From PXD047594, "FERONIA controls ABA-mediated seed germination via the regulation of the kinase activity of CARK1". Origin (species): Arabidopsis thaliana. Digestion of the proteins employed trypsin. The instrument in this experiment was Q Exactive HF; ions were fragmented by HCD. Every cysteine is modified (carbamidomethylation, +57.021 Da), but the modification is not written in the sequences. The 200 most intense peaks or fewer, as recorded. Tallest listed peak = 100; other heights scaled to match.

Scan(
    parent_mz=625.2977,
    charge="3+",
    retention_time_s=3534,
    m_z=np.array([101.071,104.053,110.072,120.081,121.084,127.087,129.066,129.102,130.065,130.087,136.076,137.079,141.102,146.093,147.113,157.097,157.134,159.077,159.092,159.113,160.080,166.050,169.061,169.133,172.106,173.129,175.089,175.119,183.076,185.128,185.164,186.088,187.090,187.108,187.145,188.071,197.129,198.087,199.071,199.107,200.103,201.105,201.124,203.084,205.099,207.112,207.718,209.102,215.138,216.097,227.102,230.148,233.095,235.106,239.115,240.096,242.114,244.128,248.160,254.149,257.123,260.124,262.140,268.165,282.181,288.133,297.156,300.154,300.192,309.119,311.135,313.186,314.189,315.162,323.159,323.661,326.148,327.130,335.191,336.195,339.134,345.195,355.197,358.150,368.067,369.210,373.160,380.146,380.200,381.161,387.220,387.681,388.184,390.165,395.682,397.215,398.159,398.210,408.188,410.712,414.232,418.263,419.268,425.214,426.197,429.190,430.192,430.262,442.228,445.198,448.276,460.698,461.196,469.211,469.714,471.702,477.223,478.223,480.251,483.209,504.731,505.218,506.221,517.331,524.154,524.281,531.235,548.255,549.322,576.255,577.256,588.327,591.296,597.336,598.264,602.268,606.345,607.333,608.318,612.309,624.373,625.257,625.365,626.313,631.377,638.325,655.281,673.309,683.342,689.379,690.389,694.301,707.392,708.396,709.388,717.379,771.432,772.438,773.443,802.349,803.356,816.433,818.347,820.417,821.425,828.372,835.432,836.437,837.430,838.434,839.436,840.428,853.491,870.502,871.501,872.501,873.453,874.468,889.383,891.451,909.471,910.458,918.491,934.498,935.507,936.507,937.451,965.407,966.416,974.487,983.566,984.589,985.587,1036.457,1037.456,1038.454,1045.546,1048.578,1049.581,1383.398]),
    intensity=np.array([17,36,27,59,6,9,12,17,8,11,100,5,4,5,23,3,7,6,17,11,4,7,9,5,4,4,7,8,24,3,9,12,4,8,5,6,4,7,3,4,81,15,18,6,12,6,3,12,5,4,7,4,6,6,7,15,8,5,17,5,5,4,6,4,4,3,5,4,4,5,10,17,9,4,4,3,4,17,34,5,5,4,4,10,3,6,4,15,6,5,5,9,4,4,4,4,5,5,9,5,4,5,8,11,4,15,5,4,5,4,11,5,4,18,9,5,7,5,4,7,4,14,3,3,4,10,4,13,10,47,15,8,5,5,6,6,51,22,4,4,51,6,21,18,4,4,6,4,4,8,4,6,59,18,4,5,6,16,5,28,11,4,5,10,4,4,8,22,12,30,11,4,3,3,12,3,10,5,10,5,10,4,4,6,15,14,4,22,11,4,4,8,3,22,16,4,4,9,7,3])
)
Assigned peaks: 104.053 -> immonium M, 110.072 -> immonium H, 120.081 -> immonium F, 121.084 -> immonium F isotope, 129.102 -> y1-H2O, 130.087 -> y1-NH3, 136.076 -> immonium Y, 137.079 -> immonium Y isotope, 147.113 -> y1, 159.077 -> int. TG, 159.092 -> y3-H2O²⁺, 173.129 -> int. LS-CO, 175.089 -> int. AM-CO, 187.145 -> int. TL-CO, 197.129 -> int. TL-H2O, 199.107 -> int. PE-CO, 201.124 -> int. LS, 203.084 -> int. AM, 205.099 -> b2, 207.112 -> int. YA-CO, 209.102 -> int. HA, 215.138 -> int. TL, 227.102 -> int. PE, 230.148 -> y2-H2O, 233.095 -> int. MT, 235.106 -> int. YA, 242.114 -> int. TGT-H2O, 248.160 -> y2, 260.124 -> int. TGT, 335.191 -> y3, 336.195 -> y3 isotope, 345.195 -> y7-H2O²⁺, 358.150 -> int. GYH, 390.165 -> int. PEY, 410.712 -> y8-H2O²⁺, 429.190 -> int. GYHA, 430.192 -> int. GYHA isotope, 430.262 -> y4-H2O, 448.276 -> y4, 477.223 -> a4, 483.209 -> b8²⁺, 505.218 -> b4, 506.221 -> b4 isotope, 549.322 -> y5, 576.255 -> b5, 577.256 -> b5 isotope, 588.327 -> y6-H2O, 606.345 -> y6, 673.309 -> b6, 689.379 -> y7-H2O, 707.392 -> y7, 708.396 -> y7 isotope, 802.349 -> b7, 803.356 -> b7 isotope, 820.417 -> y8-H2O, 821.425 -> y8-H2O isotope, 838.434 -> y8, 839.436 -> y8 isotope, 891.451 -> y9-H2O, 909.471 -> y9, 965.407 -> b8, 966.416 -> b8 isotope, 1036.457 -> b9, 1037.456 -> b9 isotope, 1038.454 -> b9 2nd isotope
Peptide call: FGYHAPEYAMTGTLSTK
Confidence: near certain
Molecular formula: C85H124N20O26S
Precursor mass error: -0.2 ppm
Share of listed intensity explained: 48%
Cleavages seen: 14 of 16
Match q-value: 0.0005
Protein: Receptor-like cytoplasmic kinase 1 (CARK1, Q9LUT0)
Residues: 240-256
Measured neutral mass: 1872.871 Da
Residues whose order the peaks leave open: F1-G2, Y3-H4